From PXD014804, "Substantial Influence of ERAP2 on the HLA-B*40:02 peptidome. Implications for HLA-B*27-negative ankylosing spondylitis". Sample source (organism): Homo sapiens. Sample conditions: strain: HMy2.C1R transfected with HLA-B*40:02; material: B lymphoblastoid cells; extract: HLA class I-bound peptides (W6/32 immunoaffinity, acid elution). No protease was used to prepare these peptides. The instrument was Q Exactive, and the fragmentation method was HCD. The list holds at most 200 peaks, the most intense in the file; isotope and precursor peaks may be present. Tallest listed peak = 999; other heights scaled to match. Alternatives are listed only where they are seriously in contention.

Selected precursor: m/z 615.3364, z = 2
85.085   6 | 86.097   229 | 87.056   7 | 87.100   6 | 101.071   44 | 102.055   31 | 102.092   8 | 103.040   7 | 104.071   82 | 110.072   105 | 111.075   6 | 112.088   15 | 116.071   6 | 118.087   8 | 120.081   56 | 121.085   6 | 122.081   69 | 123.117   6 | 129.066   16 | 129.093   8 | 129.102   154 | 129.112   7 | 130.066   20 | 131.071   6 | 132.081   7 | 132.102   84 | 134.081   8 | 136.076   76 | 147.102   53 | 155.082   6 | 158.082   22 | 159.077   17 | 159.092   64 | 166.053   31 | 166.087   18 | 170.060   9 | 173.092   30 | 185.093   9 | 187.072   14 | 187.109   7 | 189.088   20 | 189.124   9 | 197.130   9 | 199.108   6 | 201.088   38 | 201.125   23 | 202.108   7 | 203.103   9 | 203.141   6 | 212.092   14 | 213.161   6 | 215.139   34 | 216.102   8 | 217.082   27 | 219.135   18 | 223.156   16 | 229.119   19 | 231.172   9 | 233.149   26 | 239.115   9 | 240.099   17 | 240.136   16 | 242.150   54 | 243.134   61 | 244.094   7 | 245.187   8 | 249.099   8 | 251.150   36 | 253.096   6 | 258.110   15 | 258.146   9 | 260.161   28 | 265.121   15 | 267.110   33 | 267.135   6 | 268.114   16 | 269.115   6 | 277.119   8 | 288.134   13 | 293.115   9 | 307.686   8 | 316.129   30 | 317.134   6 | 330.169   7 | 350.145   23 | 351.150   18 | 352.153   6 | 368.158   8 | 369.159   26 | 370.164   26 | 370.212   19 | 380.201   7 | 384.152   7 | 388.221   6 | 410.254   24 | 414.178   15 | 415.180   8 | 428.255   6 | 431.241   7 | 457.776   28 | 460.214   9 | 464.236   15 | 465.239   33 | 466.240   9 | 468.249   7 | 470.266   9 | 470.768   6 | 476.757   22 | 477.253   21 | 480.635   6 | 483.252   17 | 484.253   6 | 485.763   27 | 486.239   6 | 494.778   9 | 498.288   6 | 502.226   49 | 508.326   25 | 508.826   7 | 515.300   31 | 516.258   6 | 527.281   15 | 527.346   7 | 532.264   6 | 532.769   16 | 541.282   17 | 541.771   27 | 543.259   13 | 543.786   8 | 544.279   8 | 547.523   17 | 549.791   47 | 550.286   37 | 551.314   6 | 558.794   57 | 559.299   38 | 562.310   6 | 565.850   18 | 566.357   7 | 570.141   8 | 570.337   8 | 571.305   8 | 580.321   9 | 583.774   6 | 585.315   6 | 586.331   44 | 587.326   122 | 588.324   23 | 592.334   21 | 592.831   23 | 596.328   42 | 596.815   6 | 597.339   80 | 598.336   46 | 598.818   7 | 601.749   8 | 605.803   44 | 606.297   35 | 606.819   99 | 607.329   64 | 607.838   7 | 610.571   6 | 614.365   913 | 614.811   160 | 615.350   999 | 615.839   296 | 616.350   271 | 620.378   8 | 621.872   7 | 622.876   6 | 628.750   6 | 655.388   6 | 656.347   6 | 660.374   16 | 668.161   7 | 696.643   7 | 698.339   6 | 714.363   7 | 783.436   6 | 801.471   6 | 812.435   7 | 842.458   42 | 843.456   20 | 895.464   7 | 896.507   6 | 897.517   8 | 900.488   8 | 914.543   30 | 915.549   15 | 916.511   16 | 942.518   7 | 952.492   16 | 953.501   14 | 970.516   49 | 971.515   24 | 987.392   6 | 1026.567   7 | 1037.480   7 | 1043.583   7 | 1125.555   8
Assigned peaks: y1 at 132.102 | y2 at 260.161 | y3 at 388.221 | y6 at 801.471 | y7 at 914.543 | y7^2+ at 457.776 | y8 at 1043.583 | b2 at 316.129 | b4 at 585.315 | b5 at 714.363 | b6 at 842.458 | b7 at 970.516 | b7^2+ at 485.763 | b8^2+ at 549.791 | y2-H2O at 242.150 | y2-NH3 at 243.134 | y3-H2O at 370.212 | y7-NH3 at 897.517 | y8-NH3 at 1026.567 | b7-H2O at 952.492 | b7-H2O^2+ at 476.757 | b7-NH3^2+ at 477.253 | b8-NH3^2+ at 541.282 | a2 at 288.134 | a7 at 942.518 | precursor-NH3^2+ at 606.819 | imm L/I at 86.097 | imm Q at 101.071 | imm E at 102.055 | imm R-NH3 at 112.088 | imm W at 159.092 | imm L/I 13C at 87.100 | b2 13C at 317.134 | b6 13C at 843.456 | y7 13C at 915.549 | b7-H2O 13C at 953.501 | b7 13C at 971.515
ID: WELREKQQL
Match confidence: 0.85
Other contenders: something unlisted 0.15
Modifications: none; Elemental formula: C55H88N16O16; Monoisotopic mass: 1228.6564 Da; Precursor error: +1.5 ppm; Intensity explained: 18%; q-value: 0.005; Organism: Homo sapiens; Precursor neutral mass: 1228.658 Da; Residues the ladder does not order: none